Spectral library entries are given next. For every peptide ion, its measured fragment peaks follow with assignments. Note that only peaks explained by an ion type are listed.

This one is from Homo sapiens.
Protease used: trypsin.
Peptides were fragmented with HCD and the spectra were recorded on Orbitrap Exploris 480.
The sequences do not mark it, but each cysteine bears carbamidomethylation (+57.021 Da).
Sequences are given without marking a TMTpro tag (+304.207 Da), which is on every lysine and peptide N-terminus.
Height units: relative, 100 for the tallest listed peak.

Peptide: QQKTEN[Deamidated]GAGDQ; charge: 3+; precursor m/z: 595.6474
147.076 <100%> "y1+"
244.093 <17%> "y2-H2O+"
245.077 <12%> "y2-NH3+"
262.103 <23%> "y2+"
301.114 <9%> "y3-H2O+"
305.215 <43%> "tag ion"
319.125 <5%> "y3+"
390.161 <3%> "y4+"
405.278 <5%> "a1+"
433.273 <28%> "b1+"
497.321 <36%> "b3++"
538.839 <5%> "b4-H2O++"
547.845 <16%> "b4++"
561.332 <11%> "b2+"
612.366 <20%> "b5++"
669.879 <10%> "b6++"
698.390 <13%> "b7++"
733.908 <4%> "b8++"
Certainty: near certain, 99%

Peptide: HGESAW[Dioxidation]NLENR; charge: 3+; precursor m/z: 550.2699
110.071 <47%> "H immonium"
112.087 <10%> "R-NH3 immonium"
141.066 <7%> "internal SA-H2O"
158.092 <14%> "y1-NH3+"
159.076 <9%> "internal SA"
159.091 <7%> "W immonium"
175.119 <48%> "y1+"
187.071 <12%> "internal GE"
199.071 <6%> "internal ES-H2O"
217.082 <6%> "internal ES"
221.640 <100%> "b1++"
250.151 <50%> "b2++"
256.093 <8%> "internal GES-H2O"
272.135 <20%> "y2-NH3+"
274.103 <7%> "internal GES"
289.162 <40%> "y2+"
305.214 <45%> "tag ion"
314.672 <50%> "b3++"
349.183 <52%> "b4-H2O++"
358.188 <30%> "b4++"
384.701 <6%> "b5-H2O++"
414.278 <21%> "a1+"
418.204 <16%> "y3+"
442.273 <33%> "b1+"
499.295 <18%> "b2+"
531.288 <20%> "y4+"
628.305 <11%> "y5-NH3+"
628.338 <10%> "b3+"
645.332 <38%> "y5+"
715.366 <11%> "b4+"
786.404 <7%> "b5+"
846.375 <9%> "y6-NH3+"
863.401 <8%> "y6+"
1021.467 <8%> "y8+"
Certainty: very likely, 90%